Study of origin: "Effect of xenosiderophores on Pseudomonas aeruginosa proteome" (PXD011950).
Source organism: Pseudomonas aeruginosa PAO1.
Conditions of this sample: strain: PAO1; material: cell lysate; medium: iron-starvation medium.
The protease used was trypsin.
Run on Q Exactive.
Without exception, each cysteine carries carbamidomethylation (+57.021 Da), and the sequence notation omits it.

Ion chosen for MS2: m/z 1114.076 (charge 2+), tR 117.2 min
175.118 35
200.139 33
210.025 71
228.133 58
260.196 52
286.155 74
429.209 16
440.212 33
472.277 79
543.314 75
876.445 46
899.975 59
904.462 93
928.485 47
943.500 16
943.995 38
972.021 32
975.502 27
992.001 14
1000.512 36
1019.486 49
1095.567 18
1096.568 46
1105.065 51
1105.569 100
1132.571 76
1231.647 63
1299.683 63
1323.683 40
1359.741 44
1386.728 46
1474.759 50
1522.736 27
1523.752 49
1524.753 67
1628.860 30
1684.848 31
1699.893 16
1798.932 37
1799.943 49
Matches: {"NLNSPNLDKVIDNTGTWGIR": "secure, 99%"}
Monoisotopic mass: 2226.1393 Da
Backbone bonds with an ion: 10 of 19
Species: Pseudomonas aeruginosa
Measured neutral mass: 2226.137 Da
Peak identities: y1 = 175.118 | a2 = 200.139 | b2 = 228.133 | b4 = 429.209 | int(PNLD) = 440.212 | y16^2 = 899.975 | y8 = 904.462 | y17^2 = 943.500 | y18-17^2 = 992.001 | y18^2 = 1000.512 | y9 = 1019.486 | b10 = 1095.567 | precursor-18^2 = 1105.065 | precursor-17^2 = 1105.569 | y10 = 1132.571 | y11 = 1231.647 | b12 = 1323.683 | y12 = 1359.741 | y13 = 1474.759 | y15-17 = 1684.848 | y16 = 1798.932 | y16+i = 1799.943